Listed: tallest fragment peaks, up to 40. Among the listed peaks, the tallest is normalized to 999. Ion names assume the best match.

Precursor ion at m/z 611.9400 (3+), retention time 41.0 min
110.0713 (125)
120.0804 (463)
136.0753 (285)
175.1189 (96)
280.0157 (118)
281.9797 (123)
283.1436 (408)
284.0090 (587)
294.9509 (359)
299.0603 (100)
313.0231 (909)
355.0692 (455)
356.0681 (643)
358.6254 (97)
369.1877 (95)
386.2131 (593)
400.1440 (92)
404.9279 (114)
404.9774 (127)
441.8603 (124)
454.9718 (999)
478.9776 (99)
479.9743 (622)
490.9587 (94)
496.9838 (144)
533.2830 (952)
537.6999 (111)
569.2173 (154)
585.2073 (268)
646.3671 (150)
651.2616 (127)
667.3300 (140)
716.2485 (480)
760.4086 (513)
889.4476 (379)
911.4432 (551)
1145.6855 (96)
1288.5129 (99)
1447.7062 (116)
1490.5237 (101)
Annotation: 110.0713: immonium H; 120.0804: immonium F; 175.1189: y(1)+; 358.6254: b(6)++; 369.1877: y(3)-NH3+; 386.2131: y(3)+; 400.1440: b(7)-H2O++; 533.2830: y(4)+; 537.6999: b(9)++; 585.2073: b(5)+; 646.3671: y(5)+; 651.2616: b(11)++; 716.2485: b(6)+; 760.4086: y(6)+; 889.4476: y(7)+
Best hit: HM[Oxidation]DGQMTQENIFPNR
Probability correct: 65%
Other contenders: HMDGQM[Oxidation]TQENIFPNR (prob. 25%)
Source protein: Mastermind-like protein 2 (MAML2, Q8IZL2); Location: 278-292; Observed mass: 1832.798 Da

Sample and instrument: Source organism: Homo sapiens. The proteins underwent trypsin digestion. For these spectra the fragmentation method was HCD.